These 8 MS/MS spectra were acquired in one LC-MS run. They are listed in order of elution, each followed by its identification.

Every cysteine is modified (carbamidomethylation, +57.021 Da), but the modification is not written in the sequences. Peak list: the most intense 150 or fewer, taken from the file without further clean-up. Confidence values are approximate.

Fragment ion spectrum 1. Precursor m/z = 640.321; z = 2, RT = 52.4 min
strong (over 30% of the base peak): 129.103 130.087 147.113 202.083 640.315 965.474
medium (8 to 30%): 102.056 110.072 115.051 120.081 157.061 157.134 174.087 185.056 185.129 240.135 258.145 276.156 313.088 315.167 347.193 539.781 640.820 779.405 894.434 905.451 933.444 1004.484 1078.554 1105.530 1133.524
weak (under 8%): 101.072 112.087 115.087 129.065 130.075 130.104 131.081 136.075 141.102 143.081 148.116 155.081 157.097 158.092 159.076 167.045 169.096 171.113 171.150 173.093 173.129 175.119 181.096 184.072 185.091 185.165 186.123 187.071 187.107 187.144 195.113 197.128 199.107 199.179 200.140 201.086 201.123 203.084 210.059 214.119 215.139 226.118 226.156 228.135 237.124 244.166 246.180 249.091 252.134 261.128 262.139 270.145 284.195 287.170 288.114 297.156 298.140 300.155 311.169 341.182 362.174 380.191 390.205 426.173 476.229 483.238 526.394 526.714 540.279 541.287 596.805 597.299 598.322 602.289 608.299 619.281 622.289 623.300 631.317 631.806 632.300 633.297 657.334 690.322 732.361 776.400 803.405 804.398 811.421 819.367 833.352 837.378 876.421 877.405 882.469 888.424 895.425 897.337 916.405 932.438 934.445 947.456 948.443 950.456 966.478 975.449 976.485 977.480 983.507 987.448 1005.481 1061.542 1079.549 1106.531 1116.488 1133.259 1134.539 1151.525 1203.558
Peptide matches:
1. SNLADRFEAEK	99%
Bond coverage: 10 of 10
Peak labels:
147.113	y1
276.156	y2
347.193	y3
623.300	y5
779.405	y6
390.205	y6++
894.434	y7
965.474	y8
483.238	y8++
1078.554	y9
539.781	y9++
596.805	y10++
202.083	b2
315.167	b3
657.334	b6
804.398	b7
933.444	b8
1004.484	b9
1133.524	b10
129.103	y1-H2O
130.087	y1-NH3
258.145	y2-H2O
876.421	y7-H2O
877.405	y7-NH3
947.456	y8-H2O
948.443	y8-NH3
184.072	b2-H2O
185.056	b2-NH3
297.156	b3-H2O
298.140	b3-NH3
987.448	b9-NH3
1116.488	b10-NH3
174.087	a2
287.170	a3
905.451	a8
976.485	a9
1105.530	a10
631.317	precursor-H2O++
631.806	precursor-NH3++
640.315	precursor++
157.134	int. LA-CO
159.076	int. AD-CO
173.093	int. EA-CO
185.129	int. LA
187.071	int. AD
200.140	int. NL-CO
201.086	int. EA
228.135	int. NL
300.155	int. LAD
102.056	imm E
112.087	imm R-NH3
120.081	imm F
130.104	y1-H2O M+1
148.116	y1 M+1
203.084	b2 M+1
540.279	y9++ M+1
640.820	precursor++ M+1
934.445	b8 M+1
966.478	y8 M+1
977.480	a9 M+1
1005.481	b9 M+1
1079.549	y9 M+1
1106.531	a10 M+1

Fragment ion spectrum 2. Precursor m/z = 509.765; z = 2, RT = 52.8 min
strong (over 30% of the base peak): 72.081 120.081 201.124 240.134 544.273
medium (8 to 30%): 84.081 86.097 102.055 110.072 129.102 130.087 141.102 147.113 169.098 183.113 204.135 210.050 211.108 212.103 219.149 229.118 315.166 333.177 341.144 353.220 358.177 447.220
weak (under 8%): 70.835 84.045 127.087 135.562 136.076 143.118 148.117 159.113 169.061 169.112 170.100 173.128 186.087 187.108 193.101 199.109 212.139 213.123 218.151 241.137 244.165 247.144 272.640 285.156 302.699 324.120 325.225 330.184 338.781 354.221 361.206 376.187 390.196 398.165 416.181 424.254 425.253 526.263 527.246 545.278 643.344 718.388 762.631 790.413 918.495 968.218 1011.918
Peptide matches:
1. EVFVPNEGK	99%
Bond coverage: 7 of 8
Peak labels:
147.113	y1
204.135	y2
333.177	y3
447.220	y4
544.273	y5
272.640	y5++
643.344	y6
790.413	y7
229.118	b2
376.187	b3
129.102	y1-H2O
130.087	y1-NH3
187.108	y2-NH3
315.166	y3-H2O
526.263	y5-H2O
527.246	y5-NH3
211.108	b2-H2O
358.177	b3-H2O
102.055	a1
201.124	a2
212.103	int. PN
219.149	int. VF-CO
247.144	int. VF
341.144	int. PNE
398.165	int. PNEG
72.081	imm V
84.045	imm E-H2O
84.081	imm K-NH3
120.081	imm F
148.117	y1 M+1
545.278	y5 M+1

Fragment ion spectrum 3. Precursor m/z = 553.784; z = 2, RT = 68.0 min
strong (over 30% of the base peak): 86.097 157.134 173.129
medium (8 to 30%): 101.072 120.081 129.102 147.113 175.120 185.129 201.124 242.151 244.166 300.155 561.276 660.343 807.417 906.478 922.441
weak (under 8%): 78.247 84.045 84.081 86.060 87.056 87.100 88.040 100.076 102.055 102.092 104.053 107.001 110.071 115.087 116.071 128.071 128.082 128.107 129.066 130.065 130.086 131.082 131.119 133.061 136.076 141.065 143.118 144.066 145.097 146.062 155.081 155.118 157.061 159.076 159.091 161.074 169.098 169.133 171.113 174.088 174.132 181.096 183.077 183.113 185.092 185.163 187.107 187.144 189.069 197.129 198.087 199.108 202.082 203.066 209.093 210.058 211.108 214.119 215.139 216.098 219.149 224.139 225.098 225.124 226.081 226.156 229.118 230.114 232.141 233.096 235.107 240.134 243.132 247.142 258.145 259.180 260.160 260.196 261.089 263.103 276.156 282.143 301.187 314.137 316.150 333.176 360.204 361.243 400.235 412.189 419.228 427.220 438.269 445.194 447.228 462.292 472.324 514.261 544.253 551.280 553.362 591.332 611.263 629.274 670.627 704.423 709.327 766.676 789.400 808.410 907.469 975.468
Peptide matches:
1. ALDFVNSQGR	99%
Bond coverage: 8 of 9
Peak labels:
175.120	y1
232.141	y2
360.204	y3
561.276	y5
807.417	y7
922.441	y8
185.129	b2
300.155	b3
447.228	b4
660.343	b6
544.253	y5-NH3
789.400	y7-H2O
282.143	b3-H2O
157.134	a2
419.228	a4
84.045	imm Q-NH3
86.097	imm L/I
87.056	imm N
88.040	imm D
101.072	imm Q
120.081	imm F
87.100	imm L/I M+1

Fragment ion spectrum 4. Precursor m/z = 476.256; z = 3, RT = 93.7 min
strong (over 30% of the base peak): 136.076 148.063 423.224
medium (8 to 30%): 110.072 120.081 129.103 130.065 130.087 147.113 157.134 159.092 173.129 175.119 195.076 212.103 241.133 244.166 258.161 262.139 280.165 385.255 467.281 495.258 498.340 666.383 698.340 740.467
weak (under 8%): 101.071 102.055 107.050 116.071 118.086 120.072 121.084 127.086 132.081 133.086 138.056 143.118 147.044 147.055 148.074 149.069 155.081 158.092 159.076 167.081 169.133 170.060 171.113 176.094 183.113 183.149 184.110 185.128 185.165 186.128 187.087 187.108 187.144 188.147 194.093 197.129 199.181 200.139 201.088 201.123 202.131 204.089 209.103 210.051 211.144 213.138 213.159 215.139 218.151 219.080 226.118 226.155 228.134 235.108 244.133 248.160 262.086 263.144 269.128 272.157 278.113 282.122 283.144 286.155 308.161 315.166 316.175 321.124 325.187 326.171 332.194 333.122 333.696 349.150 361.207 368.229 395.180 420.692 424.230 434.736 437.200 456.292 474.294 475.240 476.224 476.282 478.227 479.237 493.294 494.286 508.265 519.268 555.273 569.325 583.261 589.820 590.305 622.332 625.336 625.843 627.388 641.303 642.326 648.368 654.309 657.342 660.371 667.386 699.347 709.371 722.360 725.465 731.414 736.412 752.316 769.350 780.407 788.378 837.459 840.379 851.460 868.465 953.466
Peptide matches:
1. IAM[+15.9949]NIHAWIVDK	90%
Bond coverage: 9 of 11
Peak labels:
147.113	y1
262.139	y2
361.207	y3
474.294	y4
660.371	y5
731.414	y6
868.465	y7
434.736	y7++
657.342	y11++
185.128	b2
953.466	b8
129.103	y1-H2O
130.087	y1-NH3
625.336	y11-CH4SO++
157.134	a2
110.072	imm H
159.092	imm W
263.144	y2 M+1
625.843	y11-CH4SO++ M+1

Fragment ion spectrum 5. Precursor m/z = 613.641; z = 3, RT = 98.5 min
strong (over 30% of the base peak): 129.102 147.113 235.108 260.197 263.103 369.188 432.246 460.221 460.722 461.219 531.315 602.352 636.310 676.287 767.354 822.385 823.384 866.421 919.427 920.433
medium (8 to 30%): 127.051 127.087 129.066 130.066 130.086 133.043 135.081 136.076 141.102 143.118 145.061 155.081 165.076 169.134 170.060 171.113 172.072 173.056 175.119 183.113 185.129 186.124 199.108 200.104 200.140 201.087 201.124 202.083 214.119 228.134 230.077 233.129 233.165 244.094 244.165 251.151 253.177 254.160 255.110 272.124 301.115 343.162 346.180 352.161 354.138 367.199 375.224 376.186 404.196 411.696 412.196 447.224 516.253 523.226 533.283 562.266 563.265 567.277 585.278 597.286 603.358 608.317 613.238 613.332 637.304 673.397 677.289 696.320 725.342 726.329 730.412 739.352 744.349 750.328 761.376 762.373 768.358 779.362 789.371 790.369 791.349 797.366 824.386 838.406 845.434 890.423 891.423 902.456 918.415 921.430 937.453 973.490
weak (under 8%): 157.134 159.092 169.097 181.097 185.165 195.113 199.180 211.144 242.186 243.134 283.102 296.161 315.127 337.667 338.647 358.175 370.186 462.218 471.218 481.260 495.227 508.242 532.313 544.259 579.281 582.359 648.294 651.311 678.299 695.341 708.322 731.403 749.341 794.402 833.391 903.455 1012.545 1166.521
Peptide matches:
1. GNDVHIMVAGDGAAVGDLK	99%
Bond coverage: 15 of 18
Peak labels:
147.113	y1
260.197	y2
375.224	y3
432.246	y4
531.315	y5
602.352	y6
730.412	y8
845.434	y9
902.456	y10
973.490	y11
172.072	b2
523.226	b5
636.310	b6
767.354	b7
866.421	b8
937.453	b9
1166.521	b12
129.102	y1-H2O
130.086	y1-NH3
242.186	y2-H2O
749.341	b7-H2O
750.328	b7-NH3
460.221	b9-H2O++
460.722	b9-NH3++
695.341	b15-H2O++
495.227	a5
608.317	a6
739.352	a7
200.104	int. GAA
228.134	int. VAG
230.077	int. GDG
244.094	int. AGD
272.124	int. VGD
301.115	int. AGDG
343.162	int. VAGD
352.161	int. DVH
481.260	int. VHIM
532.313	y5 M+1
603.358	y6 M+1
768.358	b7 M+1
903.455	y10 M+1

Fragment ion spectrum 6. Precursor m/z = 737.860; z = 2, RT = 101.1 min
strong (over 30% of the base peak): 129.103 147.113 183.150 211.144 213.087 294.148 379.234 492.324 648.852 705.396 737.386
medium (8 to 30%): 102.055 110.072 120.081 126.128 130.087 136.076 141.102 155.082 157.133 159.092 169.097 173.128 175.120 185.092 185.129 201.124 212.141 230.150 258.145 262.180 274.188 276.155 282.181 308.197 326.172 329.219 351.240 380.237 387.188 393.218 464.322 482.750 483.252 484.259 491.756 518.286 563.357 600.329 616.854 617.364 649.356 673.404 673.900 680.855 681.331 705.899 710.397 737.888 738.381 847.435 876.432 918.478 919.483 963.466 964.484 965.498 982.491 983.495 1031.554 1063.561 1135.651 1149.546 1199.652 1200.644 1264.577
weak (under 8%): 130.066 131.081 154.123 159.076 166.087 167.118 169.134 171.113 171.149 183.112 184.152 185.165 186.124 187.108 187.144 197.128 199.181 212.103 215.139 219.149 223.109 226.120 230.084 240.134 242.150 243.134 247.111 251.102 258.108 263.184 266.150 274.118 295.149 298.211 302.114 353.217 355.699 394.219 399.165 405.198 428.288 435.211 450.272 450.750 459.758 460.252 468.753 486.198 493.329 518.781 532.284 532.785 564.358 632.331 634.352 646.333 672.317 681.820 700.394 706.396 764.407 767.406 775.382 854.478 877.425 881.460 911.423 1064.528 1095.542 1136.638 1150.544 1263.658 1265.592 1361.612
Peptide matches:
1. LPDWSTEQLEEK	99%
Bond coverage: 11 of 11
Peak labels:
147.113	y1
276.155	y2
405.198	y3
518.286	y4
646.333	y5
775.382	y6
876.432	y7
963.466	y8
1149.546	y9
1264.577	y10
1361.612	y11
211.144	b2
326.172	b3
129.103	y1-H2O
130.087	y1-NH3
258.145	y2-H2O
387.188	y3-H2O
672.317	y11-H2O++
183.150	a2
399.165	int. PDW
486.198	int. PDWS
102.055	imm E
159.092	imm W
184.152	a2 M+1
1150.544	y9 M+1

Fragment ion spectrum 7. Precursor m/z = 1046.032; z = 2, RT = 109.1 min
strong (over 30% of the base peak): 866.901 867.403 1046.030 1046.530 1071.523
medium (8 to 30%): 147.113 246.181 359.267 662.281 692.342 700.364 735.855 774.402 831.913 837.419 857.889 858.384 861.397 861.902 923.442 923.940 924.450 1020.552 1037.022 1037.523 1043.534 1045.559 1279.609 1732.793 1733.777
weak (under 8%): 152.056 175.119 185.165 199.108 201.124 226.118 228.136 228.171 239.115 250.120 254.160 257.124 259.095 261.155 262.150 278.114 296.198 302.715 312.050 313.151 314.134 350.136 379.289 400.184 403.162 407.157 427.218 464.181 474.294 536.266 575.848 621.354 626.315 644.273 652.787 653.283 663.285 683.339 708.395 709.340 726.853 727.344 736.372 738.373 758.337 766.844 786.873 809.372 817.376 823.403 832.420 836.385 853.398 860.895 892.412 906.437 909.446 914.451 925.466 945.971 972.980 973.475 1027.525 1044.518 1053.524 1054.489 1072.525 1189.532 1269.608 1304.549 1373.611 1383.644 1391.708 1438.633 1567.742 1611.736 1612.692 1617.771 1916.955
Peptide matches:
1. VTIDDRHSFPTNSFDIVK	99%
Bond coverage: 13 of 17
Peak labels:
147.113	y1
246.181	y2
359.267	y3
474.294	y4
621.354	y5
708.395	y6
1020.552	y9
1391.708	y12
774.402	y13++
831.913	y14++
945.971	y16++
201.124	b2
700.364	b6
837.419	b7
1071.523	b9
536.266	b9++
1269.608	b11
1383.644	b12
692.342	b12++
735.855	b13++
1617.771	b14
809.372	b14++
1732.793	b15
866.901	b15++
923.442	b16++
972.980	b17++
228.171	y2-H2O
823.403	y14-NH3++
296.198	b3-H2O
683.339	b6-NH3
906.437	b8-H2O
1053.524	b9-H2O
1054.489	b9-NH3
626.315	b11-H2O++
726.853	b13-H2O++
727.344	b13-NH3++
857.889	b15-H2O++
858.384	b15-NH3++
914.451	b16-H2O++
1043.534	a9
1037.022	precursor-H2O++
1046.030	precursor++
199.108	int. PT
313.151	int. PTN
350.136	int. SFD
400.184	int. PTNS
464.181	int. NSFD
662.281	int. PTNSFD
663.285	int. PTNSFD M+1
832.420	y14++ M+1
867.403	b15++ M+1
923.940	b16++ M+1
924.450	b16++ M+2
973.475	b17++ M+1
1037.523	precursor-H2O++ M+1
1046.530	precursor++ M+1
1072.525	b9 M+1

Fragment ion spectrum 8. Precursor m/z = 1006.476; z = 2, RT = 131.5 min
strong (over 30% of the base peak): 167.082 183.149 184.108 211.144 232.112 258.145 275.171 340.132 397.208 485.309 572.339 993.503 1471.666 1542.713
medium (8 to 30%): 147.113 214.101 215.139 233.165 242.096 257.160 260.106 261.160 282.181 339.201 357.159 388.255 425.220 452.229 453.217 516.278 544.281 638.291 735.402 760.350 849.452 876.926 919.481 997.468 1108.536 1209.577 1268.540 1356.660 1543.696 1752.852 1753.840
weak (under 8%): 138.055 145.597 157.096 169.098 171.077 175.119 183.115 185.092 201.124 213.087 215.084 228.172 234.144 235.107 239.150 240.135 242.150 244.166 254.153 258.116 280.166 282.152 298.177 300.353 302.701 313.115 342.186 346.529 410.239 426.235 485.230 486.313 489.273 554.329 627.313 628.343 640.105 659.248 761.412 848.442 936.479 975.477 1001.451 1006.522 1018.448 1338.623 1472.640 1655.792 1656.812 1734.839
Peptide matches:
1. QMPLADFTDGSNYSPIQK	99%
Bond coverage: 16 of 17
Peak labels:
147.113	y1
275.171	y2
388.255	y3
485.309	y4
572.339	y5
735.402	y6
849.452	y7
936.479	y8
993.503	y9
1108.536	y10
1209.577	y11
1356.660	y12
1471.666	y13
1542.713	y14
1655.792	y15
1752.852	y16
876.926	y16++
260.106	b2
357.159	b3
257.160	y2-H2O
258.145	y2-NH3
554.329	y5-H2O
975.477	y9-H2O
1338.623	y12-H2O
1734.839	y16-H2O
242.096	b2-H2O
340.132	b3-NH3
452.229	b4-H2O
453.217	b4-NH3
638.291	b6-H2O
1001.451	b9-H2O
232.112	a2
997.468	precursor-H2O++
157.096	int. SP-CO
167.082	int. SP-H2O
183.149	int. PL-CO
185.092	int. SP
211.144	int. PL
242.150	int. IQ
280.166	int. SPI-H2O
282.181	int. PLA
298.177	int. SPI
339.201	int. PIQ
342.186	int. MPL
397.208	int. PLAD
426.235	int. SPIQ
486.313	y4 M+1

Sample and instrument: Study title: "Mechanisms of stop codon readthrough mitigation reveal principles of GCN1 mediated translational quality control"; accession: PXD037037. Species in the dataset: Caenorhabditis elegans and Homo sapiens. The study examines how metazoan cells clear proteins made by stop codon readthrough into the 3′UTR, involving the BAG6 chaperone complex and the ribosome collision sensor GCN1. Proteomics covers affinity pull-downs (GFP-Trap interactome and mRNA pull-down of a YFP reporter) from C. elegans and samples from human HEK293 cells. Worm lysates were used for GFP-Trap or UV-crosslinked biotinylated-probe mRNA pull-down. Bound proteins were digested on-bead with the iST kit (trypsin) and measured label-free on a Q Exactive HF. The protein sample was treated with trypsin for digestion. Instrument and fragmentation method: Q Exactive HF, HCD.